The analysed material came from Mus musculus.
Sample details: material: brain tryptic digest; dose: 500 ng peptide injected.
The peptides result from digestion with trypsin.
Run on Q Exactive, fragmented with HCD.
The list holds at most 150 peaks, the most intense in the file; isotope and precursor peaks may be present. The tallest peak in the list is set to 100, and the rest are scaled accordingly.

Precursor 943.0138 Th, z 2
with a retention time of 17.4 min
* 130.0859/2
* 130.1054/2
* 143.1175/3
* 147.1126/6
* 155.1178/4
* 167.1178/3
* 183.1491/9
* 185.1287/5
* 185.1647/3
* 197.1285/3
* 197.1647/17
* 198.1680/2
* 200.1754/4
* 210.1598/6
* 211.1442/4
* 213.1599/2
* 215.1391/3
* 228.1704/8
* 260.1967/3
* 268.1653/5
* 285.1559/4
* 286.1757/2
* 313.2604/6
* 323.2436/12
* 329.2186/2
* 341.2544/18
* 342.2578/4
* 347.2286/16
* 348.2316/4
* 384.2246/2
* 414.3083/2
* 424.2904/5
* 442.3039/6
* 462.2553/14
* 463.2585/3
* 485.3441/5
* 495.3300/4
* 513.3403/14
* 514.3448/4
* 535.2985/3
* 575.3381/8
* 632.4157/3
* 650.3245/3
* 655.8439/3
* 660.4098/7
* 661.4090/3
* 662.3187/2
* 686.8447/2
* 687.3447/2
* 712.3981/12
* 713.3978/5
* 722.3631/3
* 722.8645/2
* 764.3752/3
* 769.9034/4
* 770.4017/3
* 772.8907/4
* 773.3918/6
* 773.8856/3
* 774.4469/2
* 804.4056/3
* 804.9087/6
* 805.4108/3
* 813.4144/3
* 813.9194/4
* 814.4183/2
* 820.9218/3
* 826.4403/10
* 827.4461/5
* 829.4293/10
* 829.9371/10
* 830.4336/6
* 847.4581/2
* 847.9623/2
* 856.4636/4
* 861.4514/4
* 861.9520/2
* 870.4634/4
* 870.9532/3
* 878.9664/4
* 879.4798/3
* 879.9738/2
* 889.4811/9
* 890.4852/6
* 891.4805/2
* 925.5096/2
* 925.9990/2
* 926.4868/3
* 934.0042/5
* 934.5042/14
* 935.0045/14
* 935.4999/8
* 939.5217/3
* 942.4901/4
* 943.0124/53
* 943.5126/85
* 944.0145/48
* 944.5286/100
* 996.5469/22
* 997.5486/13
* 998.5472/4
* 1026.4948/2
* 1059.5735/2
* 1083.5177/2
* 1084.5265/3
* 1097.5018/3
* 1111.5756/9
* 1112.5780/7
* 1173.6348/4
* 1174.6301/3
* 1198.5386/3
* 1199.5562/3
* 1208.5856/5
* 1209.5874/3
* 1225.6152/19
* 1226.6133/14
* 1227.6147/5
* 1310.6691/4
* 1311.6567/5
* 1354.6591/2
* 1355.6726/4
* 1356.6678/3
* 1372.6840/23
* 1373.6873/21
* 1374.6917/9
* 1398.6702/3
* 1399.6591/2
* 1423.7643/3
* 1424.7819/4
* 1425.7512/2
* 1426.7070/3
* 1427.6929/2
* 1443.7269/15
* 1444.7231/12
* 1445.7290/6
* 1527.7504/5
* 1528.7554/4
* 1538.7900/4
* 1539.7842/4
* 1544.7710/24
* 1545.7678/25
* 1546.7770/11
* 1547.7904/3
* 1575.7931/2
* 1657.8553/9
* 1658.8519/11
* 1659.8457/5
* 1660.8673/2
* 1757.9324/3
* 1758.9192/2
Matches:
1. KVITAFNDGLNHLDSLK [confident, 99%]
Modified residues: none
Calculated monoisotopic mass: 1884.0105 Da
Error: +1.3 ppm
Neutral mass: 1884.013 Da
Residues whose order the peaks leave open: none
Fragment assignments: 130.09 y1-NH3+ | 147.11 y1+ | 185.16 internal-VI-CO | 197.13 internal-IT-H2O | 200.18 a2+ | 210.16 b2-H2O+ | 211.14 b2-NH3+ | 213.16 internal-VI | 215.14 internal-IT | 228.17 b2+ | 260.20 y2+ | 268.17 internal-ITA-H2O | 285.16 internal-GLN | 286.18 internal-ITA | 313.26 a3+ | 323.24 b3-H2O+ | 329.22 y3-H2O+ | 341.25 b3+ | 342.26 b3+ isotope | 347.23 y3+ | 348.23 y3+ isotope | 414.31 a4+ | 424.29 b4-H2O+ | 442.30 b4+ | 462.26 y4+ | 463.26 y4+ isotope | 485.34 a5+ | 495.33 b5-H2O+ | 513.34 b5+ | 514.34 b5+ isotope | 575.34 y5+ | 632.42 a6+ | 655.84 b12++ | 660.41 b6+ | 661.41 b6+ isotope | 686.84 y12++ | 687.34 y12++ isotope | 712.40 y6+ | 713.40 y6+ isotope | 722.36 y13++ | 722.86 y13++ isotope | 764.38 y14-NH3++ | 769.90 b14++ | 770.40 b14++ isotope | 772.89 y14++ | 773.39 y14++ isotope | 774.45 b7+ | 804.41 b15-H2O++ | 804.91 b15-NH3++ | 805.41 b15-NH3++ isotope | 813.41 b15++ | 813.92 b15++ isotope | 814.42 b15++ 2nd isotope | 820.92 y15-NH3++ | 826.44 y7+ | 827.45 y7+ isotope | 829.43 y15++ | 829.94 y15++ isotope | 830.43 y15++ 2nd isotope | 861.45 b16-NH3++ | 861.95 b16-NH3++ isotope | 870.46 y16-NH3++ | 878.97 y16++ | 889.48 b8+ | 890.49 b8+ isotope | 891.48 b8+ 2nd isotope | 934.00 precursor-H2O++ | 934.50 precursor-NH3++ | 935.00 precursor-NH3++ isotope | 935.50 precursor-NH3++ 2nd isotope | 939.52 y8+ | 943.01 precursor++ | 943.51 precursor++ isotope | 944.01 precursor++ 2nd isotope | 996.55 y9+ | 997.55 y9+ isotope | 998.55 y9+ 2nd isotope | 1059.57 b10+ | 1111.58 y10+ | 1112.58 y10+ isotope | 1173.63 b11+ | 1174.63 b11+ isotope | 1208.59 y11-NH3+ | 1209.59 y11-NH3+ isotope | 1225.62 y11+ | 1226.61 y11+ isotope | 1227.61 y11+ 2nd isotope | 1310.67 b12+ | 1354.66 y12-H2O+ | 1355.67 y12-NH3+ | 1356.67 y12-NH3+ isotope | 1372.68 y12+ | 1373.69 y12+ isotope | 1374.69 y12+ 2nd isotope | 1423.76 b13+ | 1426.71 y13-NH3+ | 1443.73 y13+ | 1444.72 y13+ isotope | 1445.73 y13+ 2nd isotope | 1527.75 y14-NH3+ | 1528.76 y14-NH3+ isotope | 1538.79 b14+ | 1539.78 b14+ isotope | 1544.77 y14+ | 1545.77 y14+ isotope | 1546.78 y14+ 2nd isotope | 1547.79 y14+ 3rd isotope | 1657.86 y15+ | 1658.85 y15+ isotope | 1659.85 y15+ 2nd isotope